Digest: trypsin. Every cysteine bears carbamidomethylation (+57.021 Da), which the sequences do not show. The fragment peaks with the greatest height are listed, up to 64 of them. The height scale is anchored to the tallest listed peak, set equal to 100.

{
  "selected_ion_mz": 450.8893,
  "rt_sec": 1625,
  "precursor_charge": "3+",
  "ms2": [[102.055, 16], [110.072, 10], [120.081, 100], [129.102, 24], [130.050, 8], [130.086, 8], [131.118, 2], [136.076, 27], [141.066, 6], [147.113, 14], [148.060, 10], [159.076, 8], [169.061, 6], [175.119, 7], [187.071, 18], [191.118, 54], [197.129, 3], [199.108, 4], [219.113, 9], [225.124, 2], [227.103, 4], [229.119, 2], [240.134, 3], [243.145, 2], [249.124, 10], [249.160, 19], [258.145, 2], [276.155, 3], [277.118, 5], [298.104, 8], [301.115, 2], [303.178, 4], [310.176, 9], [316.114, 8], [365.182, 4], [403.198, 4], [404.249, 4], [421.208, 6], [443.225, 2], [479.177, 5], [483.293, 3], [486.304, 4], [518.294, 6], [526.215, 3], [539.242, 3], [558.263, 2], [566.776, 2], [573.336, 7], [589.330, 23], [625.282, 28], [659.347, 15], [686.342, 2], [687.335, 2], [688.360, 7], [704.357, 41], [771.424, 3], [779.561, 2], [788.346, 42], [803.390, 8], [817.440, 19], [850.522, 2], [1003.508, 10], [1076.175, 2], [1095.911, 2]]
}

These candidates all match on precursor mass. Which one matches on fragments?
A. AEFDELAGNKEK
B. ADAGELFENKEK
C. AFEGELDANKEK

It's C: AFEGELDANKEK. The matched b and y ions number 5 for A, 5 for B and 10 for C.

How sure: 99%
Labelled peaks:
102.055 immonium E
120.081 immonium F
129.102 y(1)-H2O
130.086 y(1)-NH3
147.113 y(1)
159.076 internal EG-CO
169.061 internal EG-H2O
187.071 internal EG
191.118 a(2)
219.113 b(2)
229.119 internal LD
243.145 internal NK
249.124 internal FE-CO
258.145 y(2)-H2O
276.155 y(2)
277.118 internal FE
298.104 internal EGE-H2O
301.115 internal DAN
316.114 internal EGE
404.249 y(3)
443.225 internal ANKE
518.294 y(4)
558.263 y(10)-NH3²⁺
566.776 y(10)²⁺
589.330 y(5)
686.342 y(6)-H2O
687.335 y(6)-NH3
704.357 y(6)
817.440 y(7)
1003.508 y(9)